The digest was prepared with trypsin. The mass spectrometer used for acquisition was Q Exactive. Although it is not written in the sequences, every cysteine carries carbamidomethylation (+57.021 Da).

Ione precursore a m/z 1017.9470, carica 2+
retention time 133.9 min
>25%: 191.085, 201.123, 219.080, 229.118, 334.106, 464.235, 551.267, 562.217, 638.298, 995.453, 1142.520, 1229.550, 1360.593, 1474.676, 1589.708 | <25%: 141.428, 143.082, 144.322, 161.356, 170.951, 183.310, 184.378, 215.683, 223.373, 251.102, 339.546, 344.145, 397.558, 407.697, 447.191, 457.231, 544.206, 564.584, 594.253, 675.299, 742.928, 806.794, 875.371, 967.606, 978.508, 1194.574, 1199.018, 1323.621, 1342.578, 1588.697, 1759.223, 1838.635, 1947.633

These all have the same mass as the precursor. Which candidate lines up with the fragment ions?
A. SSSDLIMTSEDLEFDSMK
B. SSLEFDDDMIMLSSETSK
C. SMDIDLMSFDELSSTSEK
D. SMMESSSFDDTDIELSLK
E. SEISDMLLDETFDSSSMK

Answer: C
Compare the matched b and y ions: 0 for A, 3 for B, 13 for C, 1 for D and 0 for E.

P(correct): 0.99
Identified fragments:
| m/z | ion |
|---|---|
| 334.106 | b3 |
| 1229.550 | y11 |
| 201.123 | internal LS |
| 1360.593 | y12 |
| 219.080 | b2 |
| 191.085 | a2 |
| 638.298 | y6 |
| 229.118 | internal DI |
| 562.217 | b5 |
| 995.453 | y9 |
| 1142.520 | y10 |
| 551.267 | y5 |
| 464.235 | y4 |
| 344.145 | internal DID |
| 457.231 | internal DIDL |
| 1588.697 | y14 |
| 544.206 | b5-H2O |
| 675.299 | b6 |
| 875.371 | b8-H2O |
| 447.191 | b4 |
| 1342.578 | y12-H2O |